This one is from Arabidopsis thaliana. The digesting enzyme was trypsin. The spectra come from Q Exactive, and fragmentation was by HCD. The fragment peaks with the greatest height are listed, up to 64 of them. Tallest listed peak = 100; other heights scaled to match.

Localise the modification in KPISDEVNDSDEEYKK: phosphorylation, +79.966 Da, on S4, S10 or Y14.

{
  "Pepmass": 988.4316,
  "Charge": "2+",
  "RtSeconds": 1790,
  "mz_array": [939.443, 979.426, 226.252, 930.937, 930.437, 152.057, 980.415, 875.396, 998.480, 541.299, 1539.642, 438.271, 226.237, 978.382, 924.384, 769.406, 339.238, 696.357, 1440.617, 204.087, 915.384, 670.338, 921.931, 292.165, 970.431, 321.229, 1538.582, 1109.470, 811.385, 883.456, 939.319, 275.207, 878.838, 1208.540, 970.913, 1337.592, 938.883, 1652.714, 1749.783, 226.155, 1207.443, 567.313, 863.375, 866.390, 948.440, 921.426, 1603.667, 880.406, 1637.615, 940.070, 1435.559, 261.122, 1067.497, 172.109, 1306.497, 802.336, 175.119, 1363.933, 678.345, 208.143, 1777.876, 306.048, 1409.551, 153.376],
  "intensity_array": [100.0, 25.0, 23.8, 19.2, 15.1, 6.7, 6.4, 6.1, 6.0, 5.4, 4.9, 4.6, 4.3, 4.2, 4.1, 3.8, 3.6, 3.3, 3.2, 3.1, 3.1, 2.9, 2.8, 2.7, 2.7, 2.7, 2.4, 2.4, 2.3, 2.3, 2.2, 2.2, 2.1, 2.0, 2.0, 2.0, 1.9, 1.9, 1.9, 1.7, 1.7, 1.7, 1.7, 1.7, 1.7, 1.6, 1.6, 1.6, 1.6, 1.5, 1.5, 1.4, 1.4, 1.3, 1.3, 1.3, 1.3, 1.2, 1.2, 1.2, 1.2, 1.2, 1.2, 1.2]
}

The ions y3 at 438.271, y5 at 696.357 and b13 at 1538.582 fit S10 and not Y14. Ion evidence (b5 at 541.299, y7 at 978.382 and b9 at 998.480) fits S10, not S4. The modification sits at S10, so the peptide is KPISDEVNDS(ph)DEEYKK.

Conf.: confident, 99%
Ions assigned:
275.207  y2
438.271  y3
567.313  y4
696.357  y5
811.385  y6
978.382  y7
1207.443  y9
1435.559  y11
1637.615  y13
924.384  y15(2+)
226.155  b2
339.238  b3
541.299  b5
670.338  b6
769.406  b7
883.456  b8
998.480  b9
1409.551  b12
1538.582  b13
915.384  b15(2+)
678.345  y5-18
880.406  y7-98
1109.470  y9-98
1208.540  y10-98
1337.592  y11-98
1539.642  y13-98
1652.714  y14-98
1749.783  y15-98
875.396  y15-98(2+)
208.143  b2-18
321.229  b3-18
1067.497  b10-98
1440.617  b13-98
1603.667  b14-98
802.336  b14-98(2+)
866.390  b15-98(2+)
939.443  p-98(2+)
979.426  p-18(2+)
292.165  YK internal